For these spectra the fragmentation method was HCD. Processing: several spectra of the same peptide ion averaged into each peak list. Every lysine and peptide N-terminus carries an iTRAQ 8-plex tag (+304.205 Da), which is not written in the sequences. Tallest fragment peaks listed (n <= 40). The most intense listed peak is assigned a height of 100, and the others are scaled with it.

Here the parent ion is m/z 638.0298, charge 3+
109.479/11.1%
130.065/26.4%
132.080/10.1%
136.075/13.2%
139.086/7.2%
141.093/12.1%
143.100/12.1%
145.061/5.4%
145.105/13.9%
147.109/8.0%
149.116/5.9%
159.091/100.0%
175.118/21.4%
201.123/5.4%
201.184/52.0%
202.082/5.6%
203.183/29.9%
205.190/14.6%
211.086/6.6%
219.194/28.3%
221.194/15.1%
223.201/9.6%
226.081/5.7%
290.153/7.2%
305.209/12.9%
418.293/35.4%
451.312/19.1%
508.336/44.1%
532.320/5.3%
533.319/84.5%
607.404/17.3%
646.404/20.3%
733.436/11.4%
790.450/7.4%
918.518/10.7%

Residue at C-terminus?
Lysine, symbol K.

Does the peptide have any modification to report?
No reportable modification.

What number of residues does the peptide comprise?
It contains 12 residues.

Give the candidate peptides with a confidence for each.
IDISGQNSWVGK
Probability correct: 0.99
Other candidates: n/a

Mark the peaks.
451.31 -> y1, 508.34 -> y2, 607.40 -> y3, 418.29 -> b1, 533.32 -> b2, 646.40 -> b3, 733.44 -> b4, 790.45 -> b5, 918.52 -> b6, 145.06 -> int. SG, 201.12 -> int. IS, 202.08 -> int. NS, 159.09 -> Imm-W, 305.21 -> whole tag

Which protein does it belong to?
Triosephosphate isomerase, chloroplastic (TIM, Q9SKP6), residues 119 to 130.